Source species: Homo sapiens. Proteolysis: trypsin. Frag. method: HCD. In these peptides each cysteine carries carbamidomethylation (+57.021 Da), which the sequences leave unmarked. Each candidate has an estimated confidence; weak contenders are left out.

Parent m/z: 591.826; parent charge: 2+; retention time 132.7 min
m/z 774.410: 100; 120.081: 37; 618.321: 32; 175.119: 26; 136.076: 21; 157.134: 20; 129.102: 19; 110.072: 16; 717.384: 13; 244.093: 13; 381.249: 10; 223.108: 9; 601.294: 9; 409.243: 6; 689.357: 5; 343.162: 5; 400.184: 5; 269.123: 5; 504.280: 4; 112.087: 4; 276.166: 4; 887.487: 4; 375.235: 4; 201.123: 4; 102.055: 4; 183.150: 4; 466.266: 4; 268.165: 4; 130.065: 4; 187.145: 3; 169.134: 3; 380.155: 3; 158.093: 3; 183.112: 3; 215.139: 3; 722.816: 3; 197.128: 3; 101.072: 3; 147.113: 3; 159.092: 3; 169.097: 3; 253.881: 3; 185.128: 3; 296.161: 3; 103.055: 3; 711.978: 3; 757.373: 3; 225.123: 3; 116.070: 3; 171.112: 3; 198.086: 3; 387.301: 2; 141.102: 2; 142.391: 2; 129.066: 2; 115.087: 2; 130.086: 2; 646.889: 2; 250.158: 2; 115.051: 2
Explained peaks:
m/z 175.119: y1 +R
m/z 276.166: y2 +T
m/z 375.235: y3 +V
m/z 504.280: y4 +E
m/z 618.321: y5 +N
m/z 717.384: y6 +V
m/z 774.410: y7 +G
m/z 887.487: y8 +I
m/z 225.123: b2 +[Gln->pyro-Glu]-QL
m/z 296.161: b3 +A
m/z 409.243: b4 +I
m/z 466.266: b5 +G
m/z 158.093: y1-NH3
m/z 601.294: y5-NH3
m/z 757.373: y7-NH3
m/z 197.128: a2
m/z 268.165: a3
m/z 381.249: a4
m/z 157.134: int LA-CO
m/z 171.112: int IG
m/z 183.112: int VT-H2O
m/z 185.128: int LA
m/z 201.123: int VT
m/z 244.093: int NE
m/z 343.162: int VNE
m/z 400.184: int GVNE
m/z 101.072: immonium Q
m/z 102.055: immonium E
m/z 112.087: immonium R-NH3
Best hit: [Gln->pyro-Glu]-QLAIGVNEVTR, 99%
Molecular formula: C51H87N15O17
Source protein: Ribonuclease P protein subunit p38 (RPP38, P78345)
Position in protein: 112-122
Species: Homo sapiens
Precursor neutral mass: 1181.637 Da